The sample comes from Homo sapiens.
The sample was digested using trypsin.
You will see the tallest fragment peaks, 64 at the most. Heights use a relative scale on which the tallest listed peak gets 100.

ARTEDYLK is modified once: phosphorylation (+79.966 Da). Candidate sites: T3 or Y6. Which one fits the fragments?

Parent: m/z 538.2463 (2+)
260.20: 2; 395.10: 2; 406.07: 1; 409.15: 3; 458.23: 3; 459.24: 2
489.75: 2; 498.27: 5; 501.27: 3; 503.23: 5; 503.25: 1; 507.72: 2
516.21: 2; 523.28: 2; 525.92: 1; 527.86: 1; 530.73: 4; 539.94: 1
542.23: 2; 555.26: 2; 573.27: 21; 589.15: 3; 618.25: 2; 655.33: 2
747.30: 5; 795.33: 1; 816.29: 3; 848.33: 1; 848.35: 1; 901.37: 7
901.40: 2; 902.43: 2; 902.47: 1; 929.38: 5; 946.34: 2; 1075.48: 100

With the modification at Y6, the peptide reads ARTEDY(+79.97)LK. y3 at 503.23, b5 at 573.27 and y5 at 747.30: consistent with Y6, not with T3.

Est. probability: 99%
Peak annotations:
- 260.20: y2
- 458.23: b4
- 503.23: y3
- 555.26: b5-H2O
- 573.27: b5
- 589.15: internal TEDY(+79.97)
- 618.25: y4
- 747.30: y5
- 816.29: b6
- 848.35: y6
- 929.38: b7
- 1075.48: precursor